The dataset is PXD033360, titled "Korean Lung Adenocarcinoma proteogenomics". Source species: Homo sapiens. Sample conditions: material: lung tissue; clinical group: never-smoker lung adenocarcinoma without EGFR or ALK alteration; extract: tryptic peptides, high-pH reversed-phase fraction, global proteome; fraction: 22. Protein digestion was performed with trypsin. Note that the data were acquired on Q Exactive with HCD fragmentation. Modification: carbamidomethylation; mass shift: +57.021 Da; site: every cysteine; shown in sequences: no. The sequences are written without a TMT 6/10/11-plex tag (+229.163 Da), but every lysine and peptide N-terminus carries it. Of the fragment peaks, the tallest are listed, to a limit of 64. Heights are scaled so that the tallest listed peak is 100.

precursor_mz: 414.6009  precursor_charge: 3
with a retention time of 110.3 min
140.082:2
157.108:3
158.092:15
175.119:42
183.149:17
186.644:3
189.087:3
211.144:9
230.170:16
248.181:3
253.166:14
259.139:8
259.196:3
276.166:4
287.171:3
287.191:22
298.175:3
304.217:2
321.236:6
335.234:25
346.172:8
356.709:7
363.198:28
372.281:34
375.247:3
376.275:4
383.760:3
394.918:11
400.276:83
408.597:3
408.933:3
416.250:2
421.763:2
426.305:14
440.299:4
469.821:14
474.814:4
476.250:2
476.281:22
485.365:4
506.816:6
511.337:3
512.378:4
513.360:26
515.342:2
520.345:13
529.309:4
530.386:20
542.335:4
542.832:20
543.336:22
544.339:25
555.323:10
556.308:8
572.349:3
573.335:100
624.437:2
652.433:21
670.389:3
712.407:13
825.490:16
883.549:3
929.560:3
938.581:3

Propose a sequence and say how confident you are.
GILRPLSTR
Estimated confidence: secure
Competing matches: -

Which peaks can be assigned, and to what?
{"y1-H2O": 157.108, "y1-NH3": 158.092, "y1": 175.119, "int. PL-CO": 183.149, "int. ST": 189.087, "int. PL": 211.144, "tag ion": 230.170, "y2-NH3": 259.139, "a1": 259.196, "y2": 276.166, "y5^2": 287.171, "b1": 287.191, "int. PLS": 298.175, "b4^2": 335.234, "y3-NH3": 346.172, "y6-NH3^2": 356.709, "y3": 363.198, "a2": 372.281, "b5-NH3^2": 375.247, "b5^2": 383.760, "b2": 400.276, "p-H2O^3": 408.597, "p-H2O^3+i": 408.933, "y7^2": 421.763, "b6^2": 440.299, "b7-H2O^2": 474.814, "y4": 476.281, "a3": 485.365, "b3": 513.360, "y5-H2O": 555.323, "y5-NH3": 556.308, "y5": 573.335, "b4-NH3": 652.433, "y6-NH3": 712.407, "y7-NH3": 825.490, "y8-NH3": 938.581}

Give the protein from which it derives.
Nucleolar complex protein 2 homolog (NOC2L, Q9Y3T9), residues 685 to 693.